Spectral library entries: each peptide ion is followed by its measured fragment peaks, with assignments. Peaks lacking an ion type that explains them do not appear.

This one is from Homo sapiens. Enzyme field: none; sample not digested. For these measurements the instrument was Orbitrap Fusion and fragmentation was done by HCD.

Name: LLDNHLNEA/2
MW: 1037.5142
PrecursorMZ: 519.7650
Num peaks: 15
84.044 58 immonium E-H2O
86.096 999 immonium L/I
87.055 50 immonium N
110.071 161 immonium H
199.181 245 a2+
201.087 73 y2-H2O+
227.176 90 b2+
367.136 119 int(DNH)
446.221 110 y4+
475.241 131 b8++
480.220 78 int(LDNH)
593.308 68 b5+
812.354 192 y7+
820.432 70 b7+
925.438 61 y8+
ID confidence: near certain, 99%

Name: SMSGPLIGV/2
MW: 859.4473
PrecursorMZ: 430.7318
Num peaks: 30
86.096 673 immonium L/I
104.053 38 immonium M
118.086 516 y1+
127.087 46 int(GP-CO)
143.118 25 int(IG-CO)
155.082 103 int(GP)
157.097 109 y2-H2O+
171.113 60 int(IG)
175.108 999 y2+
183.149 160 int(PL-CO)
191.085 196 a2+
211.144 102 int(PL)
219.080 107 b2+
224.103 58 int(SGP-H2O)
242.114 138 int(SGP)
268.166 56 int(GPL)
288.192 99 y3+
345.123 63 b4-H2O+
355.198 82 int(SGPL)
363.134 33 b4+
442.176 64 b5-H2O+
545.277 42 a6+
555.260 200 b6-H2O+
573.271 170 b6+
642.382 45 y7+
658.359 74 a7+
668.344 203 b7-H2O+
686.354 242 b7+
725.365 82 b8-H2O+
743.375 123 b8+
ID confidence: near certain, 99%